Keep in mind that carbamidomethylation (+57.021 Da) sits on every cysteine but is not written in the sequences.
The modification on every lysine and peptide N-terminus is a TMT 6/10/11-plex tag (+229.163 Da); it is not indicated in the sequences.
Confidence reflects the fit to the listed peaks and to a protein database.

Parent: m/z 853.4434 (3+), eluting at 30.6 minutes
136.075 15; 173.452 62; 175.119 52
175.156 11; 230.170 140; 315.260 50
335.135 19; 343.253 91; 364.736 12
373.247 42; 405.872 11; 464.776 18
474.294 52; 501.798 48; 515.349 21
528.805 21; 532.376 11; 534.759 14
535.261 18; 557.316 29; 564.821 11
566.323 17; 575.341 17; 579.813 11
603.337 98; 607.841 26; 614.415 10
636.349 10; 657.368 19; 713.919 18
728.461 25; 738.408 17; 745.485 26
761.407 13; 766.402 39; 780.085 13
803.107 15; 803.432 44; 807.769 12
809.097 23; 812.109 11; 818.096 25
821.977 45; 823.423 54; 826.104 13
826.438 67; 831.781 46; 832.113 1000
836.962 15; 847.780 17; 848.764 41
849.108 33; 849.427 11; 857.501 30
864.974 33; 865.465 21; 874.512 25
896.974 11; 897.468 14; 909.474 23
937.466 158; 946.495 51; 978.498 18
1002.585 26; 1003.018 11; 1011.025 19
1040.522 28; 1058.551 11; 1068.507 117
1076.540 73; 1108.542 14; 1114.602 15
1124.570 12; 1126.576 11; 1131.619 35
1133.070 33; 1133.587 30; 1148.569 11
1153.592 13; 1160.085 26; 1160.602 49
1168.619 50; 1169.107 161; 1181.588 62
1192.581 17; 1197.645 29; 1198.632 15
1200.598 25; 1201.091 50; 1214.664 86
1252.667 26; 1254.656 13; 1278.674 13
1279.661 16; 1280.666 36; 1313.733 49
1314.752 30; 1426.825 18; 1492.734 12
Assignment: LMEYGNMLVM[+15.9949]EQENVKR [near certain]
Calculated monoisotopic mass: 2557.3108 Da
Precursor mass error: -1.0 ppm
Matched intensity: 67%
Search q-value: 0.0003
Order not shown by the fragments: Q12-E13, N14-V15
Peak annotations:
136.075 → Y immonium
175.119 → y1
230.170 → intact tag
315.260 → a1
335.135 → int YGN
343.253 → b1
364.736 → y4-NH3(2+)
373.247 → y4(2+)
474.294 → b2
501.798 → y6(2+)
515.349 → y2-NH3
532.376 → y2
557.316 → y7-H2O(2+)
566.323 → y7(2+)
575.341 → a3
603.337 → b3
614.415 → y3-NH3
728.461 → y4-NH3
738.408 → a4
745.485 → y4
766.402 → b4
823.423 → b5
832.113 → parent-CH4SO(3+)
847.780 → parent-NH3(3+)
857.501 → y5-NH3
896.974 → y13(2+)
897.468 → y13(2+) M+1
909.474 → a6
937.466 → b6
946.495 → y14-CH4SO(2+)
978.498 → y14(2+)
1002.585 → y6
1068.507 → b7
1076.540 → y16-CH4SO(2+)
1108.542 → y16(2+)
1114.602 → y7-NH3
1131.619 → y7
1153.592 → a8
1181.588 → b8
1214.664 → y8-CH4SO
1252.667 → a9
1278.674 → y8
1279.661 → parent(2+)
1280.666 → b9
1313.733 → y9-CH4SO
1426.825 → y10-CH4SO
1492.734 → b11-CH4SO

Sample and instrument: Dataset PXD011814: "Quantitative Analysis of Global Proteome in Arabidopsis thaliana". Sample from Arabidopsis thaliana. Sample conditions: material: seedling. Enzyme used for proteolysis: trypsin. MS/MS on Q Exactive, fragmentation by HCD.